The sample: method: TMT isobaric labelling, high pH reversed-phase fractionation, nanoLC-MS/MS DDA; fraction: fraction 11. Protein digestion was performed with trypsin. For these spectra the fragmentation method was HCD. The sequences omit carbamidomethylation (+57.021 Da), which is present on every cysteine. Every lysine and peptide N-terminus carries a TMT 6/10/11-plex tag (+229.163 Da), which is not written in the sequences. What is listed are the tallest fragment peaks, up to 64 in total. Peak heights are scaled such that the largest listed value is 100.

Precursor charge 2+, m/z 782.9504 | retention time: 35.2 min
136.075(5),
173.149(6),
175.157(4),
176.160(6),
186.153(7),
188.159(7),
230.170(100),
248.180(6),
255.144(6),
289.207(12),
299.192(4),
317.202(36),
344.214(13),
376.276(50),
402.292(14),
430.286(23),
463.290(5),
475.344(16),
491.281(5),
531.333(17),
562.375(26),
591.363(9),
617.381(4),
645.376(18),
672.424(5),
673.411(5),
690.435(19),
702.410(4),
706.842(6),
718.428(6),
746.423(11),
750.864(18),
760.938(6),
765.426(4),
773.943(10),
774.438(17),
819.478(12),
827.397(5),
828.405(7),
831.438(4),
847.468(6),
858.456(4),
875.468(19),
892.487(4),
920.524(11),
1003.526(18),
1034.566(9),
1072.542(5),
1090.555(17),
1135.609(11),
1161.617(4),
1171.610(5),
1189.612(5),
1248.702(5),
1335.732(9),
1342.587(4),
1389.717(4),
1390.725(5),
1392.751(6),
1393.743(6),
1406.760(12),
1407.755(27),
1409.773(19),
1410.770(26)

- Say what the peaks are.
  {"376.276": "y1 +K", "475.344": "y2 +V", "562.375": "y3 +S", "690.435": "y4 +Q", "819.478": "y5 +E", "920.524": "y6 +T", "1034.566": "y7 +N", "1135.609": "y8 +T", "1248.702": "y9 +L", "317.202": "b1 +S", "430.286": "b2 +L", "531.333": "b3 +T", "645.376": "b4 +N", "746.423": "b5 +T", "875.468": "b6 +E", "1003.526": "b7 +Q", "1090.555": "b8 +S", "672.424": "y4-H2O", "673.411": "y4-NH3", "1072.542": "b8-H2O", "1171.610": "b9-H2O", "289.207": "a1", "402.292": "a2", "617.381": "a4", "718.428": "a5", "847.468": "a6", "773.943": "parent-H2O++", "774.438": "parent-NH3++", "230.170": "tag ion"}

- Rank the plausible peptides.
  SLTNTEQSVK
Estimated confidence: 0.99

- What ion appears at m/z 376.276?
  At m/z 376.276 the ion is y1, which denotes the last residue (K), charge 1+.

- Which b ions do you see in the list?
  b1, b2, b3, b4, b5, b6, b7 and b8.